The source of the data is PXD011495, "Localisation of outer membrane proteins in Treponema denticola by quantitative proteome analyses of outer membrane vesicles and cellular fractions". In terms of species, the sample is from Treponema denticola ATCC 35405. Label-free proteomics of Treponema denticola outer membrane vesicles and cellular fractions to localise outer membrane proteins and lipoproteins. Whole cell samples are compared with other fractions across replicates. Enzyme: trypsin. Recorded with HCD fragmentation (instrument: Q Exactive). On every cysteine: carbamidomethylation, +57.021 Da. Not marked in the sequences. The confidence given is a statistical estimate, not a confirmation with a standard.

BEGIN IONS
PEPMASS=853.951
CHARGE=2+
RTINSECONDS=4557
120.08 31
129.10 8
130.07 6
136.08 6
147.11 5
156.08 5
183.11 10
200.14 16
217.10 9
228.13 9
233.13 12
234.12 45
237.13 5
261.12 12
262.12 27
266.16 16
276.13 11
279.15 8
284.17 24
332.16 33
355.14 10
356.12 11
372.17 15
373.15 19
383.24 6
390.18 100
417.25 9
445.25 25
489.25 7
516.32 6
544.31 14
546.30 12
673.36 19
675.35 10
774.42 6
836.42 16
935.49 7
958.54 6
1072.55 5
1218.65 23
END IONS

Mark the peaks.
- y1 +K, 147.11
- y2 +H, 284.17
- y3 +V, 383.24
- y4 +Y, 546.30
- y5 +E, 675.35
- y6 +V, 774.42
- y8 +AL, 958.54
- y10 +PY, 1218.65
- b2 +NF, 262.12
- b3 +Q, 390.18
- b4 +V, 489.25
- y1-H2O, 129.10
- y2-H2O, 266.16
- b3-H2O, 372.17
- b3-NH3, 373.15
- a2, 234.12
- QV-CO internal, 200.14
- QV internal, 228.13
- PY-CO internal, 233.13
- VH internal, 237.13
- PY internal, 261.12
- FQ internal, 276.13
- PYA internal, 332.16
- PYAL internal, 445.25
- PYALV internal, 544.31
- PYALVE internal, 673.36
- imm. F, 120.08
- imm. Y, 136.08

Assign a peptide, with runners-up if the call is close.
NFQVPYALVEYVHK (high, 99%)

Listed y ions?
y1, y2, y3, y4, y5, y6, y8 and y10.